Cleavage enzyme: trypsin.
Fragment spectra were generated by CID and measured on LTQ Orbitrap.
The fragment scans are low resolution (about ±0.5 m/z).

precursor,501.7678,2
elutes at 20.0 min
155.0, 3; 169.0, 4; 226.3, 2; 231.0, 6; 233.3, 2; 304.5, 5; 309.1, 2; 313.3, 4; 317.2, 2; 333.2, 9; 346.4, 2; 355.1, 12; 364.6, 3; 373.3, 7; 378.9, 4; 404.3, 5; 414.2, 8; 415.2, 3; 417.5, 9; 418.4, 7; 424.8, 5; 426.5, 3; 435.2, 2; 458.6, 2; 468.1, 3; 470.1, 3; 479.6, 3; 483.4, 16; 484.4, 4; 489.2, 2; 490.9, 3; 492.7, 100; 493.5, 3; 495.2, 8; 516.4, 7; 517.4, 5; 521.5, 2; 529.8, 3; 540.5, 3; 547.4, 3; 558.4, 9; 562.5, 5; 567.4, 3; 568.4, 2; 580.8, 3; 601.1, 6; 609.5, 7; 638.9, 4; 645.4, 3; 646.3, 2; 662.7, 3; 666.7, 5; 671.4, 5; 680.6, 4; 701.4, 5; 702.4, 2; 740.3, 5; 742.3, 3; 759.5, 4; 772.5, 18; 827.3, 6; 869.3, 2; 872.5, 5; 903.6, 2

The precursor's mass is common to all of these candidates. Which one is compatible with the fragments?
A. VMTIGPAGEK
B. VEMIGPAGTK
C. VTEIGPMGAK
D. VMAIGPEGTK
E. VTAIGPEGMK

Choice A (VMTIGPAGEK).

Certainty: firm
Peak labels: [(333.2, "y3"), (404.3, "y4"), (558.4, "y6"), (671.4, "y7"), (772.5, "y8"), (903.6, "y9"), (483.4, "y5-H2O"), (492.7, "precursor-H2O++")]